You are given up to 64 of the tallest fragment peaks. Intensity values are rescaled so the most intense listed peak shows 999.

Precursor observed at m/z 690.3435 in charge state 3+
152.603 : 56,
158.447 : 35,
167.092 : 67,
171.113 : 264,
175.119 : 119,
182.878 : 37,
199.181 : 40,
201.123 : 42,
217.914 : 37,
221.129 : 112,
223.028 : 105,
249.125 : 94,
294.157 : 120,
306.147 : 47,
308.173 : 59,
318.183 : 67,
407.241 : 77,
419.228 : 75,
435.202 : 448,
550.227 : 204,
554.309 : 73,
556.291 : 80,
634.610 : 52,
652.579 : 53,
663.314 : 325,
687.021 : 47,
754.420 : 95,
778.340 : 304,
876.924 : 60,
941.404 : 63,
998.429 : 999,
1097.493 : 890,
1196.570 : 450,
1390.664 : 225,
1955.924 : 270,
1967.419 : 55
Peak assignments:
y1 175.12
y3 435.20
y4 550.23
y5 663.31
y6 778.34
y7 941.40
y8 998.43
y9 1097.49
y10 1196.57
y17 1955.92
b2 171.11
b3 318.18
b4 419.23
internal FT-CO 221.13
internal FT 249.13
internal GHV 294.16
internal GFT 306.15
internal LGH 308.17
internal LGHV 407.24
Peptide matches:
1. LGFTFLGHVVGYDIDMER: very strong, 99%
Monoisotopic mass: 2068.0088 Da | Bond coverage: 13 of 17 | Protein match: Putative electron transfer flavoprotein, subunit beta (etfB, A0A060HJ67) | Neutral mass: 2068.009 Da | Order not fixed by the main ion series: F5-H8, M16-E17

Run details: Source organism: Nitrososphaera viennensis EN76. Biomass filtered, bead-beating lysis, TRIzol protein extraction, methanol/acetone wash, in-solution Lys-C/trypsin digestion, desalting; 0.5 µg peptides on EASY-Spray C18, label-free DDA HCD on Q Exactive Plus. The sample: strain: EN76; material: cells; treatment: copper limitation (TETA chelator); time: 13 days; extract: TRIzol protein extract. The peptides come from proteins digested with trypsin. MS/MS acquired on Q Exactive Plus. Where isotope peaks gave a fragment's charge, it was converted to its singly charged m/z.